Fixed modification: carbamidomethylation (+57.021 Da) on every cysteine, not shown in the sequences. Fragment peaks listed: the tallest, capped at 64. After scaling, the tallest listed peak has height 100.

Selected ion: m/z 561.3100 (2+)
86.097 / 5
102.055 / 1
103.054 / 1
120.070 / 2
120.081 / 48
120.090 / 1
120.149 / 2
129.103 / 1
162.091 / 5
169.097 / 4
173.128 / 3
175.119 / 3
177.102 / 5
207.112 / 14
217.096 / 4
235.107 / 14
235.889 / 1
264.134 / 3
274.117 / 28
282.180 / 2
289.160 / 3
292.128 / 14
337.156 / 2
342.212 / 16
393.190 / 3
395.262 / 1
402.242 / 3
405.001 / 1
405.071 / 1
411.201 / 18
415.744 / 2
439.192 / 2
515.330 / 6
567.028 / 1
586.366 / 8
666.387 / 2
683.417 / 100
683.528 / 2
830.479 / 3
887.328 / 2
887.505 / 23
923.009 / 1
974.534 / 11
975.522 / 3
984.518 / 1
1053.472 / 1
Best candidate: FSGFPALINR
Conf.: 0.99
Runners-up: none in contention
Modified residues: none
Calculated mass: 1120.6029 Da
Precursor error: +2.2 ppm
Explained intensity: 89%
Cleavages seen: 9 of 9
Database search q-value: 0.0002
Observed mass: 1120.605 Da
Stretches of unproven order: none
Fragment matches: [(683.417, "y6+"), (120.081, "immonium F"), (274.117, "b3-H2O+"), (887.505, "y8+"), (411.201, "a4+"), (342.212, "y6++"), (207.112, "a2+"), (235.107, "b2+"), (292.128, "b3+"), (974.534, "y9+"), (586.366, "y5+"), (515.330, "y4+"), (86.097, "immonium L/I"), (217.096, "b2-H2O+"), (169.097, "int PA"), (402.242, "y3+"), (830.479, "y7+"), (175.119, "y1+"), (289.160, "y2+"), (264.134, "a3+"), (282.180, "int PAL"), (666.387, "y6-NH3+"), (415.744, "y7++"), (439.192, "b4+"), (395.262, "int PALI")]

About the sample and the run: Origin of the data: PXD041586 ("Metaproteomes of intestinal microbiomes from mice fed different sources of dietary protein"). Recorded for this sample: strain: C57BL/6J; material: feces; treatment: 20% casein protein diet. The sample was digested using trypsin. Recorded with HCD fragmentation (instrument: Q Exactive HF).